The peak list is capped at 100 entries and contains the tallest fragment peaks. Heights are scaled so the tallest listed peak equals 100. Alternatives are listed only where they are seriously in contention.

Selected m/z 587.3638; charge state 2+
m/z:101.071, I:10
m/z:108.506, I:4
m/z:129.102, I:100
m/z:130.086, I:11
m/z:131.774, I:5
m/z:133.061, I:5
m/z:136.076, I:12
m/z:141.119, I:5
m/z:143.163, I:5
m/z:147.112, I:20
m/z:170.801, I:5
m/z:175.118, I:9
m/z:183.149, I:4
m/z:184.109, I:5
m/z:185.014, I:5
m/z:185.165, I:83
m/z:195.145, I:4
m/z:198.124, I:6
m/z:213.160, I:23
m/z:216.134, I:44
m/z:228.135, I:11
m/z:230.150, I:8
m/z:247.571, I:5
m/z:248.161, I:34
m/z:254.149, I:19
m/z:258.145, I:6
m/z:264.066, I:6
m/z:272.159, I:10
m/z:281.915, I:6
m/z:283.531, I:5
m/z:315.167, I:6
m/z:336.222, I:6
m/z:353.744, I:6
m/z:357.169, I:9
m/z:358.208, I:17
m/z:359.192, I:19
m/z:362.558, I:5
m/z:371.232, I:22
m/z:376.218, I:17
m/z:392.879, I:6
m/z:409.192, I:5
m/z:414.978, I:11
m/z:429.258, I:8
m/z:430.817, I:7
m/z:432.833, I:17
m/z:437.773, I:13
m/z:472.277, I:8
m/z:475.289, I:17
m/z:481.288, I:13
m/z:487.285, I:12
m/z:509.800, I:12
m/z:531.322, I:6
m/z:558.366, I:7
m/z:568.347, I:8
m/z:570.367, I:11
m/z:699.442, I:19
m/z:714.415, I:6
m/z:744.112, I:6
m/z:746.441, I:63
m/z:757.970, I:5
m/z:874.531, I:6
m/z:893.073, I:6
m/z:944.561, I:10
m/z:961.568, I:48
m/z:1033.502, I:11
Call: LVSKGTLVQTK - confident, 99%
Share of listed intensity explained: 72%
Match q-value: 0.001
Residues whose order the peaks leave open: L1-V2, G5-L7
Peaks accounted for:
  147.11 y1
  248.16 y2
  376.22 y3
  475.29 y4
  746.44 y7
  874.53 y8
  437.77 y8++
  961.57 y9
  481.29 y9++
  213.16 b2
  699.44 b7
  129.10 y1-H2O
  130.09 y1-NH3
  230.15 y2-H2O
  358.21 y3-H2O
  359.19 y3-NH3
  570.37 y5-H2O
  429.26 y8-NH3++
  472.28 y9-H2O++
  568.35 b6-H2O
  185.17 a2
  198.12 int SK-H2O
  216.13 int SK
  228.14 int VQ
  254.15 int GTL-H2O
  272.16 int GTL
  371.23 int GTLV
  101.07 imm. Q

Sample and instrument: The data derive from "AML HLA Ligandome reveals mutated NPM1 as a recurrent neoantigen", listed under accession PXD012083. The sample comes from Homo sapiens. The study profiles HLA class I and class II (HLA-DR) ligandomes of primary acute myeloid leukemia tumor samples and two AML cell lines to look for endogenous neoantigens from recurrent shared mutations such as NPM1. Thirteen patient PBMC samples were each measured three times with complementary acquisition methods on an Orbitrap Elite, and the cell lines were measured on a Fusion Lumos. Recorded for this sample: material: peripheral blood mononuclear cells; clinical group: acute myeloid leukemia; extract: HLA-bound peptides (immunoprecipitation). Undigested sample; no protease applied. MS2 fragmentation method: HCD.